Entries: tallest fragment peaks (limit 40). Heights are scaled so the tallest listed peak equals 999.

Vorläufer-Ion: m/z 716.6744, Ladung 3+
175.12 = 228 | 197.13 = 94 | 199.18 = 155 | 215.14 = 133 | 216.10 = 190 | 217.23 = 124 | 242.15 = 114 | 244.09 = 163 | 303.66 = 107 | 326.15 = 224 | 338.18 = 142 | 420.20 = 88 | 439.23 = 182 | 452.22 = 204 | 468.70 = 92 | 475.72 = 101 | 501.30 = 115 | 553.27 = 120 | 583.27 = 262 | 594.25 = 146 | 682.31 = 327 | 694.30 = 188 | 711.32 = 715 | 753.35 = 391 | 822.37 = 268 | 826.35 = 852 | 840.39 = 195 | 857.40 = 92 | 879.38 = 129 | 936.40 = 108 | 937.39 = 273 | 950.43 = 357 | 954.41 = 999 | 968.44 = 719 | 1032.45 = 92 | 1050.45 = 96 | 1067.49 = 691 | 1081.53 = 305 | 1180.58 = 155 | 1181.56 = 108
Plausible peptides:
1) TSHINEASQILQDQMNYR | firm, 99%
Modified residues: none; Explained intensity: 85%; Bonds covered: 15 of 17; Observed mass: 2147.001 Da; Order not fixed by the main ion series: T1-H3
Peak labels:
175.12 = 228 <y1> | 197.13 = 94 <n/a> | 199.18 = 155 <n/a> | 215.14 = 133 <n/a> | 216.10 = 190 <internal-SQ> | 217.23 = 124 <n/a> | 242.15 = 114 <internal-QI> | 244.09 = 163 <internal-NE> | 303.66 = 107 <n/a> | 326.15 = 224 <b3> | 338.18 = 142 <y2> | 420.20 = 88 <n/a> | 439.23 = 182 <b4> | 452.22 = 204 <y3> | 468.70 = 92 <y7-H2O++> | 475.72 = 101 <b9-H2O++> | 501.30 = 115 <n/a> | 553.27 = 120 <b5> | 583.27 = 262 <y4> | 594.25 = 146 <n/a> | 682.31 = 327 <b6> | 694.30 = 188 <y5-NH3> | 711.32 = 715 <y5> | 753.35 = 391 <b7> | 822.37 = 268 <b8-H2O> | 826.35 = 852 <y6> | 840.39 = 195 <b8> | 857.40 = 92 <n/a> | 879.38 = 129 <n/a> | 936.40 = 108 <y7-H2O> | 937.39 = 273 <y7-NH3> | 950.43 = 357 <b9-H2O> | 954.41 = 999 <y7> | 968.44 = 719 <b9> | 1032.45 = 92 <n/a> | 1050.45 = 96 <n/a> | 1067.49 = 691 <y8> | 1081.53 = 305 <b10> | 1180.58 = 155 <y9> | 1181.56 = 108 <n/a>

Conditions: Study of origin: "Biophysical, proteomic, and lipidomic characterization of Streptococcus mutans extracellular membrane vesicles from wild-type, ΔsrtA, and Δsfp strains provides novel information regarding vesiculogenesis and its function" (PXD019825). The sample was taken from Streptococcus mutans serotype C. Recorded for this sample: material: cytoplasmic membrane; medium: Terleckyj defined medium; genotype: wild type. Protease used: trypsin. Which instrument? Q Exactive HF.